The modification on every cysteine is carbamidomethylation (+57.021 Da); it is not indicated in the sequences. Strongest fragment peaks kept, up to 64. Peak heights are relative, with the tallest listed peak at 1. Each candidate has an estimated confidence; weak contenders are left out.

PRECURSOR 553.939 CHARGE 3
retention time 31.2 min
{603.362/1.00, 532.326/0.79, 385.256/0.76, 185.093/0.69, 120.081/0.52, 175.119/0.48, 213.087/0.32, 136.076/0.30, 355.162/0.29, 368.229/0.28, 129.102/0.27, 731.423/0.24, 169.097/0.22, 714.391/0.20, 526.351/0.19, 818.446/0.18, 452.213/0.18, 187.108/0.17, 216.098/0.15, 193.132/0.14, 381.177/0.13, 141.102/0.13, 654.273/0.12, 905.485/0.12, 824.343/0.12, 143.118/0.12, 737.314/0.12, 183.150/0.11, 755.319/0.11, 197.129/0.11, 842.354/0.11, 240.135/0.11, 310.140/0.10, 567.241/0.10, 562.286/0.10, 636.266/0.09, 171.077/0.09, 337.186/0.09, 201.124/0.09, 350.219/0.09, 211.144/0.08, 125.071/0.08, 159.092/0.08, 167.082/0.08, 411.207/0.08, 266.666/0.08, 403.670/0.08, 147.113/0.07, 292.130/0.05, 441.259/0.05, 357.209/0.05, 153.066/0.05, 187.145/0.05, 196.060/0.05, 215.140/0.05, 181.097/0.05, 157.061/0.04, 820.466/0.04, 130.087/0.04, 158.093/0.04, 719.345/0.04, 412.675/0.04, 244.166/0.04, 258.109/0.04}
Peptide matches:
* DPPAADSTSSQAFPLR (99%)
Modified residues: none
Calculated monoisotopic mass: 1658.7900 Da
Explained intensity: 76%
Cleavages seen: 13 of 15
Protein's organism: Mus musculus
Matched peaks: 175.12 y1; 385.26 y3; 193.13 y3²⁺; 532.33 y4; 266.67 y4²⁺; 603.36 y5; 731.42 y6; 818.45 y7; 905.49 y8; 213.09 b2; 310.14 b3; 381.18 b4; 452.21 b5; 567.24 b6; 654.27 b7; 755.32 b8; 842.35 b9; 158.09 y1-NH3; 368.23 y3-NH3; 714.39 y6-NH3; 292.13 b3-H2O; 636.27 b7-H2O; 737.31 b8-H2O; 824.34 b9-H2O; 185.09 a2; 141.10 internal PA-CO; 169.10 internal PA; 183.15 internal PL-CO; 211.14 internal PL; 216.10 internal SQ; 240.14 internal PAA; 258.11 internal AAD; 337.19 internal PPAA; 355.16 internal PAAD; 120.08 imm. F

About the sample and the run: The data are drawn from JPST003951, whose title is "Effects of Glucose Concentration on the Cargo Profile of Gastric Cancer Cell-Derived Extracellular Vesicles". Taxonomy: Mus musculus. The sample: strain: GAN-KP gastric cancer cells; material: extracellular vesicles from conditioned medium. For digestion, trypsin was used. Acquired on Q Exactive.